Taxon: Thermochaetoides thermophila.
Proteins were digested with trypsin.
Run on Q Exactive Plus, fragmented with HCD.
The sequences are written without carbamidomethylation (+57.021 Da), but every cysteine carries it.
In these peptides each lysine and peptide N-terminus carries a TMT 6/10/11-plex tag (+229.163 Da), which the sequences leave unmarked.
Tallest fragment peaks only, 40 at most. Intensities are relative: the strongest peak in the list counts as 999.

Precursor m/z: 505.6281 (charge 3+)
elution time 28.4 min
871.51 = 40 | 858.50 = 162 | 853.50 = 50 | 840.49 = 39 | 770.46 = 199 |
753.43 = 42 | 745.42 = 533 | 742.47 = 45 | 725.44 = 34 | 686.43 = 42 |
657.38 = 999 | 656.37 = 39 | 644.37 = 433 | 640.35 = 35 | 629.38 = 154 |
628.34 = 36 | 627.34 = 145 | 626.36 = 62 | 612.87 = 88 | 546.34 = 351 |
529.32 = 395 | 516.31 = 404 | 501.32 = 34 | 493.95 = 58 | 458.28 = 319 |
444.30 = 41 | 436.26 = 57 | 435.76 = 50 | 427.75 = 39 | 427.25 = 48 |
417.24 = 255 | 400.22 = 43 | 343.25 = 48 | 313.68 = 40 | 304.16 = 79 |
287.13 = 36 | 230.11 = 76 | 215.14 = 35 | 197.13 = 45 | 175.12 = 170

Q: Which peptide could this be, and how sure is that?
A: LDAQLTQVLER (confidence 0.99)

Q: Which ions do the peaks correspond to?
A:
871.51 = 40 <b6> | 858.50 = 162 <y7> | 853.50 = 50 <b6-H2O> | 840.49 = 39 <y7-H2O> | 770.46 = 199 <b5> |
753.43 = 42 <b5-NH3> | 745.42 = 533 <y6> | 742.47 = 45 <a5> | 725.44 = 34 <none> | 686.43 = 42 <none> |
657.38 = 999 <b4> | 656.37 = 39 <none> | 644.37 = 433 <y5> | 640.35 = 35 <b4-NH3> | 629.38 = 154 <a4> |
628.34 = 36 <none> | 627.34 = 145 <y5-NH3> | 626.36 = 62 <y5-H2O> | 612.87 = 88 <none> | 546.34 = 351 <none> |
529.32 = 395 <b3> | 516.31 = 404 <y4> | 501.32 = 34 <a3> | 493.95 = 58 <none> | 458.28 = 319 <b2> |
444.30 = 41 <none> | 436.26 = 57 <none> | 435.76 = 50 <none> | 427.75 = 39 <none> | 427.25 = 48 <none> |
417.24 = 255 <y3> | 400.22 = 43 <y3-NH3> | 343.25 = 48 <b1> | 313.68 = 40 <y5-H2O++> | 304.16 = 79 <y2> |
287.13 = 36 <y2-NH3> | 230.11 = 76 <internal TQ> | 215.14 = 35 <internal LT> | 197.13 = 45 <internal LT-H2O> | 175.12 = 170 <y1>

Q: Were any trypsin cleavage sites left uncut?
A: None were missed.

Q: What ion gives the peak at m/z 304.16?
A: At m/z 304.16 the ion is y2, which denotes the last 2 residues (ER), charge 1+.

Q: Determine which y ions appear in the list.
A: y1, y2, y3, y4, y5, y6 and y7.

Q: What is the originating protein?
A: Acetyl-CoA carboxylase-like protein (CTHT_0021690, G0S3L5, Chaetomium thermophilum), residues 856 to 866.